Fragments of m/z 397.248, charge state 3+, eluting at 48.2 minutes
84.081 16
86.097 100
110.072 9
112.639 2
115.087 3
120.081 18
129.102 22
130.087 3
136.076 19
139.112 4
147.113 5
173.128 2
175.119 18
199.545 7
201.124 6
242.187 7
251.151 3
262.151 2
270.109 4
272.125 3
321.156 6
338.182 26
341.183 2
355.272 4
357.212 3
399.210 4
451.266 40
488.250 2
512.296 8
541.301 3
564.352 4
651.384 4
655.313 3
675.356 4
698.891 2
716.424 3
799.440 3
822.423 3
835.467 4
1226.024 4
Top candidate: LKIPSSLIYR 99%
PTMs: none; Monoisotopic mass: 1188.7230 Da; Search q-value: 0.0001; Observed mass: 1188.722 Da; Order not fixed by the main ion series: L1-K2, P4-S5
Fragment ions:
175.119 y_1
338.182 y_2
451.266 y_3
564.352 y_4
651.384 y_5
835.467 y_7
242.187 b_2
355.272 b_3
321.156 y_2-NH3
173.128 int SL-CO
201.124 int SL
272.125 int PSS
84.081 immonium K-NH3
86.097 immonium L/I
136.076 immonium Y

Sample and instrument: Source species: Schistosoma mansoni. Experimental condition: material: esophageal fragment; time: adult, 45 days after mouse infection. Protein digestion was performed with trypsin.